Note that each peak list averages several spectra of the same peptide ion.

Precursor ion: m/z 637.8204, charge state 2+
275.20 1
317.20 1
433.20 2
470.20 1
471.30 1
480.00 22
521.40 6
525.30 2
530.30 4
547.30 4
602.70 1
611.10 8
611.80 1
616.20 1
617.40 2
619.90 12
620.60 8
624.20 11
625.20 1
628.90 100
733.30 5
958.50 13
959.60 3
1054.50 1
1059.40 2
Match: QSTPQVSNSAAGK, almost certain
Modified residues: none | Formula: C51H87N17O21 | Matched intensity: 80% | Species: Schizosaccharomyces pombe | Order taken from the database: Q1-S2, P4-Q5, V6-S7, S9-A10, A11-K13
Ions assigned:
y3: 275.20
y5: 433.20
y6: 547.30
y8: 733.30
y10: 958.50
y10^2: 480.00
y11: 1059.40
y11-H2O^2: 521.40
b6-NH3: 624.20
b11-NH3: 1054.50
precursor-H2O^2: 628.90
b6-NH3+i: 625.20
y10+i: 959.60

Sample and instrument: Organism of origin: Schizosaccharomyces pombe. MS2 fragmentation method: CID. Low-resolution MS/MS; allow 0.5 m/z on fragment masses.